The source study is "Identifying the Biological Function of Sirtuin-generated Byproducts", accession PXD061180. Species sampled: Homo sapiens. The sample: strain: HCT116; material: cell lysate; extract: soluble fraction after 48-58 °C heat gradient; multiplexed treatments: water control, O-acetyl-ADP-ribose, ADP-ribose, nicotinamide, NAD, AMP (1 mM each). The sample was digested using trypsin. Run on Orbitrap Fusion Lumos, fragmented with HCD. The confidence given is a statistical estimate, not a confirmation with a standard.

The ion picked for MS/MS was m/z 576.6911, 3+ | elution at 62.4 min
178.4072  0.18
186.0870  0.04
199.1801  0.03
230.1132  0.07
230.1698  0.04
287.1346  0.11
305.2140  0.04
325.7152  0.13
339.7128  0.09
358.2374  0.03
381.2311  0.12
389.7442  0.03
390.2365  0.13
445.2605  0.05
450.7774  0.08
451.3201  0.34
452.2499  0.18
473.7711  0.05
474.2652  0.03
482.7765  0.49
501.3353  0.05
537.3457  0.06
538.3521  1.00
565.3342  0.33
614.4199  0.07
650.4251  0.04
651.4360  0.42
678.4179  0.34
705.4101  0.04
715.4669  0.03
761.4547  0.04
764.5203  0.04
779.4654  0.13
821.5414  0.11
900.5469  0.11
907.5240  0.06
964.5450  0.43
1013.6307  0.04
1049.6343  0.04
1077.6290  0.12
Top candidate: [TMTpro]-M[Oxidation]LITQGLISK[TMTpro]
Confidence: 99%
Modifications: a TMTpro tag on the N-terminus, oxidation on M1 and a TMTpro tag on K10
Molecular formula: C65[13C]14H140N14[15N]4O21S
Monoisotopic mass: 1727.0512 Da
Precursor mass error: +0.1 ppm
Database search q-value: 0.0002
Protein match: OCIA domain-containing protein 1 (OCIAD1, Q9NX40)
Residues: 55-64
Organism: Homo sapiens
Measured neutral mass: 1727.051 Da
Order not shown by the fragments: none
Assigned peaks:
- 186.0870: internal-QG
- 230.1132: internal-TQ
- 287.1346: internal-TQG
- 305.2140: whole tag
- 451.3201: y_1
- 452.2499: b_1
- 501.3353: b_2-CH4SO
- 538.3521: y_2
- 565.3342: b_2
- 614.4199: b_3-CH4SO
- 650.4251: a_3
- 651.4360: y_3
- 678.4179: b_3
- 715.4669: b_4-CH4SO
- 761.4547: b_4-H2O
- 764.5203: y_4
- 779.4654: b_4
- 821.5414: y_5
- 900.5469: b_6-CH4SO
- 907.5240: b_5
- 964.5450: b_6
- 1013.6307: b_7-CH4SO
- 1049.6343: a_7
- 1077.6290: b_7